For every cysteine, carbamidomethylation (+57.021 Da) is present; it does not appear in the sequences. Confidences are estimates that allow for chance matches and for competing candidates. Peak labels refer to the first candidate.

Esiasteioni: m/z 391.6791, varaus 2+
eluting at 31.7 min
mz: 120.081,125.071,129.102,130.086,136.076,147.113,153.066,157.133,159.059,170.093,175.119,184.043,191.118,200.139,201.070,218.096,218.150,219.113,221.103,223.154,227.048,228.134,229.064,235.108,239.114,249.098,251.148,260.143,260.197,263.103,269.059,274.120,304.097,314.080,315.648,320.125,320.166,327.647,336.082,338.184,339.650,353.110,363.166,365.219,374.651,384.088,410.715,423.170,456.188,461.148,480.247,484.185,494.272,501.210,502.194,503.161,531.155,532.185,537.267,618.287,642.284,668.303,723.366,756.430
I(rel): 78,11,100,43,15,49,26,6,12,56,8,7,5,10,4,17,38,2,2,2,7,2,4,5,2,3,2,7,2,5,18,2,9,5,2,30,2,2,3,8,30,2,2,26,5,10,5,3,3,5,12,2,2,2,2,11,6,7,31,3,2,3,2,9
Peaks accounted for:
m/z 147.113: y_1 +K
m/z 218.150: y_2 +A
m/z 365.219: y_3 +F
m/z 480.247: y_4 +D
m/z 537.267: y_5 +G
m/z 668.303: y_6 +M
m/z 129.102: y_1-H2O
m/z 130.086: y_1-NH3
m/z 200.139: y_2-H2O
m/z 229.064: b_2-NH3
m/z 218.096: a_2
m/z 304.097: internal MGD
m/z 320.125: internal GDF
m/z 120.081: Imm-F
Putative IDs:
1. NMGDFAK | very strong, 99%
Modified residues: none; Molecular formula: C33H51N9O11S; Error: +1.0 ppm; Share of listed intensity explained: 57%; Bond coverage: 6 of 6; Observed mass: 781.344 Da

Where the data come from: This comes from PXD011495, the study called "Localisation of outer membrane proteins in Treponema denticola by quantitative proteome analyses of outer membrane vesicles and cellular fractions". The sample originates from Treponema denticola ATCC 35405. Experimental condition: strain: ATCC 35405. enzyme=trypsin. Setup: Q Exactive, HCD.